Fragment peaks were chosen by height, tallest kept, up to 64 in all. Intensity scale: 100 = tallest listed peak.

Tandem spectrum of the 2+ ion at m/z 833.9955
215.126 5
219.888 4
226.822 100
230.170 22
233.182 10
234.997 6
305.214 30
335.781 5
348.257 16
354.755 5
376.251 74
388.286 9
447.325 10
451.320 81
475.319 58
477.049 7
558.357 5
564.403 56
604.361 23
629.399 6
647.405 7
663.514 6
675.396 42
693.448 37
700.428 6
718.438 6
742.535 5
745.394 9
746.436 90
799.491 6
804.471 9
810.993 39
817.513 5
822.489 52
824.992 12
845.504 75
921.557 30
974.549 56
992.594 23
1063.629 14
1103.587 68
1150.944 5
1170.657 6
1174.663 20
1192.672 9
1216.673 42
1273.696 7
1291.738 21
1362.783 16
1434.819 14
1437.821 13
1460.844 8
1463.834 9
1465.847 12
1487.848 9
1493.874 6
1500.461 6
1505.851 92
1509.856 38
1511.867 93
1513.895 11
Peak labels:
451.320: y1+ +K(tmtpro)
564.403: y2+ +L
693.448: y3+ +E
822.489: y4+ +E
921.557: y5+ +V
992.594: y6+ +A
1063.629: y7+ +A
1192.672: y8+ +T(fo)
1291.738: y9+ +V
376.251: b1+ +(tmtpro)-A
475.319: b2+ +V
604.361: b3+ +T(fo)
675.396: b4+ +A
746.436: b5+ +A
845.504: b6+ +V
974.549: b7+ +E
1103.587: b8+ +E
1216.673: b9+ +L
804.471: y4-H2O+
1174.663: y8-H2O+
348.257: a1+
447.325: a2+
647.405: a4+
718.438: a5+
817.513: a6+
824.992: p-H2O++
305.214: whole tag
Call: (tmtpro)-AVT(fo)AAVEELK(tmtpro) (probable, 90%)
Modifications: a TMTpro tag on the N-terminus, formylation on T3 and a TMTpro tag on K10
Theoretical neutral mass: 1665.9798 Da
Precursor mass error: -2.0 ppm
Cleavages seen: 9 of 9
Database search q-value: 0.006
Stretches of unproven order: none

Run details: Proteolytic enzyme: trypsin. The data come from Orbitrap Fusion Lumos.